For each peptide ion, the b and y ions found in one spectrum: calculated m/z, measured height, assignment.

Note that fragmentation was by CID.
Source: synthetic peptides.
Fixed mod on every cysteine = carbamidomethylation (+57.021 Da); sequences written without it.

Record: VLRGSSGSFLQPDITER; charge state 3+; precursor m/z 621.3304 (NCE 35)
<peaks>
	365.690 | 330 = y_6^2+
	405.209 | 50 = y_3
	429.719 | 50 = y_7^2+
	446.238 | 80 = b_9^2+
	486.261 | 30 = y_8^2+
	502.780 | 180 = b_10^2+
	518.293 | 30 = y_4
	559.796 | 20 = y_9^2+
	566.809 | 1000 = b_11^2+
	600.346 | 30 = b_6
	603.312 | 30 = y_10^2+
	615.336 | 10 = b_12^2+
	633.320 | 30 = y_5
	729.391 | 50 = b_14^2+
	730.373 | 940 = y_6
	744.400 | 30 = b_8
	779.915 | 10 = b_15^2+
	858.432 | 180 = y_7
	891.468 | 120 = b_9
	971.516 | 20 = y_8
	1004.552 | 60 = b_10
	1132.611 | 110 = b_11
</peaks>

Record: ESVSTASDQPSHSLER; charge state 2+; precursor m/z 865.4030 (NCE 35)
<peaks>
	304.162 | 42 = y_2
	417.246 | 28 = y_3
	504.230 | 194 = b_5
	575.267 | 28 = b_6
	578.273 | 28 = y_10^2+
	613.768 | 28 = b_12^2+
	641.337 | 97 = y_5
	664.315 | 69 = y_12^2+
	707.831 | 292 = y_13^2+
	728.369 | 69 = y_6
	757.366 | 153 = y_14^2+
	777.326 | 97 = b_8
	778.347 | 14 = b_15^2+
	800.882 | 139 = y_15^2+
	825.421 | 1000 = y_7
	905.385 | 42 = b_9
	953.480 | 500 = y_8
	1068.507 | 194 = y_9
	1155.539 | 486 = y_10
	1226.528 | 319 = b_12
	1313.560 | 28 = b_13
	1327.624 | 97 = y_12
	1414.656 | 69 = y_13
	1426.645 | 28 = b_14
	1555.687 | 69 = b_15
</peaks>

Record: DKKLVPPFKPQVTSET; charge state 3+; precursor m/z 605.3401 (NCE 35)
<peaks>
	244.129 | 20 = b_2
	249.108 | 10 = y_2
	336.140 | 20 = y_3
	341.218 | 20 = b_6^2+
	372.224 | 20 = b_3
	437.188 | 30 = y_4
	463.279 | 30 = b_8^2+
	485.308 | 20 = b_4
	518.769 | 30 = y_9^2+
	527.326 | 110 = b_9^2+
	567.295 | 40 = y_10^2+
	575.853 | 10 = b_10^2+
	584.377 | 240 = b_5
	615.822 | 60 = y_11^2+
	639.882 | 30 = b_11^2+
	689.416 | 190 = b_12^2+
	739.940 | 320 = b_13^2+
	761.368 | 40 = y_7
	778.482 | 30 = b_7
	783.456 | 270 = b_14^2+
	785.946 | 10 = y_14^2+
	847.977 | 1000 = b_15^2+
	849.993 | 90 = y_15^2+
	925.551 | 10 = b_8
</peaks>

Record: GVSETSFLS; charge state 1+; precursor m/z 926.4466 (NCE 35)
<peaks>
	474.219 | 50 = b_5
	554.282 | 50 = y_5
	561.251 | 50 = b_6
	683.325 | 30 = y_6
	708.320 | 310 = b_7
	770.357 | 30 = y_7
	821.404 | 1000 = b_8
	869.425 | 20 = y_8
</peaks>

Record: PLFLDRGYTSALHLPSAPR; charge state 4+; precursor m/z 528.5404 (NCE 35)
<peaks>
	175.119 | 30 = y_1
	211.144 | 50 = b_2
	264.150 | 80 = y_5^2+
	272.172 | 30 = y_2
	320.692 | 30 = y_6^2+
	343.209 | 20 = y_3
	358.213 | 20 = b_3
	371.716 | 10 = b_6^2+
	389.222 | 40 = y_7^2+
	400.227 | 20 = b_7^2+
	430.241 | 60 = y_4
	438.238 | 10 = y_12^3+
	445.764 | 20 = y_8^2+
	457.246 | 20 = y_13^3+
	471.297 | 80 = b_4
	481.283 | 20 = y_9^2+
	481.758 | 80 = b_8^2+
	491.261 | 800 = b_13^3+
	509.279 | 330 = y_14^3+
	547.622 | 30 = y_15^3+
	561.307 | 10 = b_15^3+
	575.798 | 50 = b_10^2+
	585.316 | 130 = y_16^3+
	590.318 | 20 = b_16^3+
	611.317 | 110 = b_11^2+
	613.997 | 30 = b_17^3+
	634.339 | 1000 = y_17^3+
	640.378 | 70 = y_6
	646.348 | 20 = b_18^3+
	656.854 | 20 = y_12^2+
	667.859 | 80 = b_12^2+
	672.034 | 220 = y_18^3+
	685.365 | 40 = y_13^2+
	736.388 | 280 = b_13^2+
	763.415 | 10 = y_14^2+
	777.437 | 10 = y_7
	792.930 | 90 = b_14^2+
	1334.710 | 20 = b_12
</peaks>

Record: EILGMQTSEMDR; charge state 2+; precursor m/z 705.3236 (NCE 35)
<peaks>
	243.134 | 62 = b_2
	290.146 | 50 = y_2
	356.218 | 38 = b_3
	413.239 | 38 = b_4
	421.186 | 112 = y_3
	433.687 | 12 = y_7^2+
	499.208 | 38 = y_8^2+
	527.718 | 88 = y_9^2+
	544.280 | 100 = b_5
	550.229 | 112 = y_4
	584.260 | 1000 = y_10^2+
	637.261 | 262 = y_5
	640.802 | 250 = y_11^2+
	672.339 | 638 = b_6
	738.309 | 337 = y_6
	773.386 | 50 = b_7
	860.418 | 12 = b_8
	866.367 | 462 = y_7
	989.461 | 25 = b_9
	997.408 | 112 = y_8
	1054.429 | 488 = y_9
	1120.501 | 38 = b_10
	1167.513 | 225 = y_10
	1235.528 | 38 = b_11
	1280.597 | 12 = y_11
</peaks>